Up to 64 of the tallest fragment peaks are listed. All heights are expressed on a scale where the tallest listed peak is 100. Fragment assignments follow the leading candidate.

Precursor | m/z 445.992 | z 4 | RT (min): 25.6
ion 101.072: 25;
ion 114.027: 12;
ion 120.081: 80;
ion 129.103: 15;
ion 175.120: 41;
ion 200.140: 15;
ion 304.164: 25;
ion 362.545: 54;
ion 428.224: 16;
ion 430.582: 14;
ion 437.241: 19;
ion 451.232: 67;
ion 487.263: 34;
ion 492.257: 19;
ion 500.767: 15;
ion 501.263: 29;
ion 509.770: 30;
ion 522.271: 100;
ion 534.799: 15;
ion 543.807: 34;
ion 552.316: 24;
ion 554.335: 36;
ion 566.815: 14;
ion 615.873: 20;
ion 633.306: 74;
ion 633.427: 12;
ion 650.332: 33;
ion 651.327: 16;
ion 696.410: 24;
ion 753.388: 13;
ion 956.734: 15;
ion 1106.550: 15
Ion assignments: y1 +R 175.120, y2 +E 304.164, y3 +F 451.232, y4 +A 522.271, y5 +Q 650.332, b8^2 509.770, y5-17 633.306, b6-17 753.388, b8-18^2 500.767, b8-17^2 501.263, a1 101.072, immonium F 120.081
Candidate sequences:
- QLRDEKTFIQAFER: 0.90
Modifications: none
Monoisotopic mass: 1779.9268 Da
Explained intensity: 56%
Species: Acididesulfobacillus acetoxydans
Measured neutral mass: 1779.939 Da
Residues the ladder does not order: Q1-F8

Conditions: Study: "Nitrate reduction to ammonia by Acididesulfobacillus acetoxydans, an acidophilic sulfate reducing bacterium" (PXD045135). The biological source of the sample is Acididesulfobacillus acetoxydans. Experimental condition: strain: DSM 29876; material: cells; medium: anoxic basal medium with glycerol and yeast extract; time: mid-exponential phase; treatment: sulfate as electron acceptor (20 mM sulfate). Enzymatic digestion was performed using trypsin. Instrument: Orbitrap Exploris 480 (fragmentation by HCD).